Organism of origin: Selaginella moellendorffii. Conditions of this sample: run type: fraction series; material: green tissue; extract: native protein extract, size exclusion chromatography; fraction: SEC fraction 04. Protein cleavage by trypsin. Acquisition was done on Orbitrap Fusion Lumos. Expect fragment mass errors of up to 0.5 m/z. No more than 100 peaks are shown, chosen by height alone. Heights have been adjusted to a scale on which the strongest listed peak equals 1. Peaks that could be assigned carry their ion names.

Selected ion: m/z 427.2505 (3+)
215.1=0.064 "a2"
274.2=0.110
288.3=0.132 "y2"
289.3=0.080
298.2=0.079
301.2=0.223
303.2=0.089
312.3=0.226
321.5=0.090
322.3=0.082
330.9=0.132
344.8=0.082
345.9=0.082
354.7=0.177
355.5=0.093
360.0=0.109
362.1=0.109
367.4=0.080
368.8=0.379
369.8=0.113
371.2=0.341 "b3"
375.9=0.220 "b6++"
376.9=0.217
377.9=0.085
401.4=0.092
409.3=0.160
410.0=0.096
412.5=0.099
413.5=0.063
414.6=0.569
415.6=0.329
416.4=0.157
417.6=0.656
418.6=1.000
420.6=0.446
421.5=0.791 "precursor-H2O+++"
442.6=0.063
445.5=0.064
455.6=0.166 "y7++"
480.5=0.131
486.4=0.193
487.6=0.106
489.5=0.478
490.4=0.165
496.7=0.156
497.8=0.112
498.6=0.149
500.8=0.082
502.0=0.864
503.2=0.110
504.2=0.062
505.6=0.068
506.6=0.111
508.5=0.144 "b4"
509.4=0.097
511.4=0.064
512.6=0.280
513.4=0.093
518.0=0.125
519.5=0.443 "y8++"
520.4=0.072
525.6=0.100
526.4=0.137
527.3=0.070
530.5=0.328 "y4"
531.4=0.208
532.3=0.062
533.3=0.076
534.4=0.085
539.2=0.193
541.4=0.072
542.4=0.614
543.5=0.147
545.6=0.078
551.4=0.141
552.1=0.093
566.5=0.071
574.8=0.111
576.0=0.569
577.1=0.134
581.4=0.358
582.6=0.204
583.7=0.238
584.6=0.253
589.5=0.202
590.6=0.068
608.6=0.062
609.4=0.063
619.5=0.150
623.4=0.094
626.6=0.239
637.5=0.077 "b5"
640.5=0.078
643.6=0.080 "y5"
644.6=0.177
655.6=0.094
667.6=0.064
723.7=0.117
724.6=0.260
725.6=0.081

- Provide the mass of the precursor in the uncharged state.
  Using (m/z − 1.00728) × 3, the mass is 1278.730 Da.

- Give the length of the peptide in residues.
  It contains 10 residues.

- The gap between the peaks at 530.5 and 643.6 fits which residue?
  The residue matching the gap of 113.1 is leucine or isoleucine (L/I), residue mass 113.1.

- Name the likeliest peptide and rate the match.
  {"LEKHELIELR": "99%"}

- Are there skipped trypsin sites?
  1 missed: after K3.

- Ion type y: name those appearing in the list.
  y2, y4, y5, y7 and y8.